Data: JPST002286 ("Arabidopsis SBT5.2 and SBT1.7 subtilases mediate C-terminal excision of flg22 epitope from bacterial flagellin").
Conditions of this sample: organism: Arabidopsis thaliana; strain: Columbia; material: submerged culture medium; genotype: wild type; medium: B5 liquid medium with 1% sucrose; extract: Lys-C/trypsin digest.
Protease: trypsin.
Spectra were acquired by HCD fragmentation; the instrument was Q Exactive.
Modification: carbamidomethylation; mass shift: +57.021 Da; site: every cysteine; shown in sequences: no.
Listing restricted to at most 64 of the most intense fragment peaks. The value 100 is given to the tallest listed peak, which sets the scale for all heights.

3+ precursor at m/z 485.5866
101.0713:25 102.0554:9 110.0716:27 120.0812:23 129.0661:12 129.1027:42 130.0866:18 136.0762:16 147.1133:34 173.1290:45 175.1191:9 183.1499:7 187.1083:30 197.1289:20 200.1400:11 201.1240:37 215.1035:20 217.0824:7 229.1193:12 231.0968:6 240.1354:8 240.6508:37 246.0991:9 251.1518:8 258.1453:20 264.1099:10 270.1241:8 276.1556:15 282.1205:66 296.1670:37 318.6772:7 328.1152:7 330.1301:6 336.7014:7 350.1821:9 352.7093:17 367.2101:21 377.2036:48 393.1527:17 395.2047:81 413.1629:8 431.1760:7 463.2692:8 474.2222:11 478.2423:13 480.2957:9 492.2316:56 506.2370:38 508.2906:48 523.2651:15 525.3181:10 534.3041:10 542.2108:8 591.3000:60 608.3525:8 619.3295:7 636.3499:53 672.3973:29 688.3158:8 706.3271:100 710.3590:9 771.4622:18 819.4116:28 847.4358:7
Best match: GSHIIQIDVDTEK
How sure: 99%
PTMs: none; Elemental formula: C62H103N17O23; Calculated mass: 1453.7413 Da; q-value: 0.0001; Stretches of unproven order: G1-H3
Assigned peaks:
* 147.1133 = y1
* 276.1556 = y2
* 377.2036 = y3
* 492.2316 = y4
* 591.3000 = y5
* 706.3271 = y6
* 819.4116 = y7
* 282.1205 = b3
* 395.2047 = b4
* 508.2906 = b5
* 636.3499 = b6
* 318.6772 = b6++
* 129.1027 = y1-H2O
* 130.0866 = y1-NH3
* 258.1453 = y2-H2O
* 474.2222 = y4-H2O
* 688.3158 = y6-H2O
* 264.1099 = b3-H2O
* 847.4358 = b8-NH3
* 367.2101 = a4
* 480.2957 = a5
* 608.3525 = a6
* 187.1083 = int DV-CO
* 201.1240 = int ID-CO
* 215.1035 = int DV
* 217.0824 = int DT
* 229.1193 = int ID
* 231.0968 = int TE
* 251.1518 = int HI
* 330.1301 = int DVD
* 431.1760 = int DVDT
* 101.0713 = imm(Q)
* 102.0554 = imm(E)
* 110.0716 = imm(H)